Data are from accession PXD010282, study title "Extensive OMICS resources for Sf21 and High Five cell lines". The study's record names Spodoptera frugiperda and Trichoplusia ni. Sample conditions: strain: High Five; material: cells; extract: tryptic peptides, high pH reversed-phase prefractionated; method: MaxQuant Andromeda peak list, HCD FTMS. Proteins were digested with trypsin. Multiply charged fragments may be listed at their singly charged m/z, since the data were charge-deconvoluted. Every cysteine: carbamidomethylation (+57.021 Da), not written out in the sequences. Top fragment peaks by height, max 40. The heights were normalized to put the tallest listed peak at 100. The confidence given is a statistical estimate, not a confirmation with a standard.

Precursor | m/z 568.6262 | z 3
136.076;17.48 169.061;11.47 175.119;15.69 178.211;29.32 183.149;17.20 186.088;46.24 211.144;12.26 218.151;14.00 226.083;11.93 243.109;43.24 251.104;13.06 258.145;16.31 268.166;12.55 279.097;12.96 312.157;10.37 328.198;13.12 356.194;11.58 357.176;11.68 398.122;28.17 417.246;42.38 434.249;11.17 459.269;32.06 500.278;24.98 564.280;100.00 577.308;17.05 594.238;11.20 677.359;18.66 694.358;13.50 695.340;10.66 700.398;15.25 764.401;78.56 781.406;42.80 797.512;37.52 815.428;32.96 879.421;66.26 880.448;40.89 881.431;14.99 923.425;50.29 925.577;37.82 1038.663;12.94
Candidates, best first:
1. GQGLIENLDSLM(+15.99)AQAK | almost certain, 99%
Monoisotopic mass: 1702.8560 Da | Mass error: +0.5 ppm | Explained intensity: 51% | Cleavages seen: 9 of 15 | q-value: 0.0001 | Residues whose order the peaks leave open: G1-Q2, I5-L8, A13-Q14, A15-K16
Labelled peaks: 169.061 (b2-NH3); 186.088 (b2); 218.151 (y2); 226.083 (b3-NH3); 243.109 (b3); 328.198 (y3-H2O); 356.194 (b4); 357.176 (internal IEN); 417.246 (y4); 564.280 (y5); 677.359 (y6); 694.358 (b7-H2O); 695.340 (b7-NH3); 700.398 (y7-CH4SO); 764.401 (y7); 815.428 (y8-CH4SO); 879.421 (y8)